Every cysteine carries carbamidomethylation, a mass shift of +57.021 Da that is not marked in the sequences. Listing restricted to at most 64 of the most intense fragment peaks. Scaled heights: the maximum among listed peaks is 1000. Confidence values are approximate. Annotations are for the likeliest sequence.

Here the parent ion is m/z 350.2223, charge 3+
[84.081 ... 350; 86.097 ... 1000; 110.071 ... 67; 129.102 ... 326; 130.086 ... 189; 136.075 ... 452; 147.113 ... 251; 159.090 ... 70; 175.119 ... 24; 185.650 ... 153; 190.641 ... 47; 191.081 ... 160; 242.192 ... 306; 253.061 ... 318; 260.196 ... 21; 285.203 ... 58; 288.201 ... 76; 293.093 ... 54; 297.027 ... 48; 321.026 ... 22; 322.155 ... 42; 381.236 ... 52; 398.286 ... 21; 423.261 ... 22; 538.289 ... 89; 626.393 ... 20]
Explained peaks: 147.113 -> y1; 260.196 -> y2; 423.261 -> y3; 538.289 -> y4; 285.203 -> b2; 398.286 -> b3; 626.393 -> b5; 129.102 -> y1-H2O; 130.086 -> y1-NH3; 190.641 -> b3-H2O^2; 84.081 -> immonium K-NH3; 86.097 -> immonium L/I; 136.075 -> immonium Y
Likeliest peptide: RKLLDYLK
Estimated confidence: secure, 99%
Molecular formula: C49H85N13O12
Calculated monoisotopic mass: 1047.6441 Da
Error: +1.0 ppm
Intensity explained: 67%
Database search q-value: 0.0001
Protein: Small ribosomal subunit protein uS15 (rpsO, Q88DV9)
Protein's organism: Pseudomonas putida
Observed mass: 1047.645 Da

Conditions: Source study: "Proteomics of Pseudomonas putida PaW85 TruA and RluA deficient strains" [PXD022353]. Organism: Pseudomonas putida KT2440. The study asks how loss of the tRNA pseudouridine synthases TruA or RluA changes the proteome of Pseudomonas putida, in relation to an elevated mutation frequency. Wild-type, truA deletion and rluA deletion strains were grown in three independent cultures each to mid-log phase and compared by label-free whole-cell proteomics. Proteins were proteolysed with trypsin. Measurements were performed with LTQ Orbitrap XL as the instrument.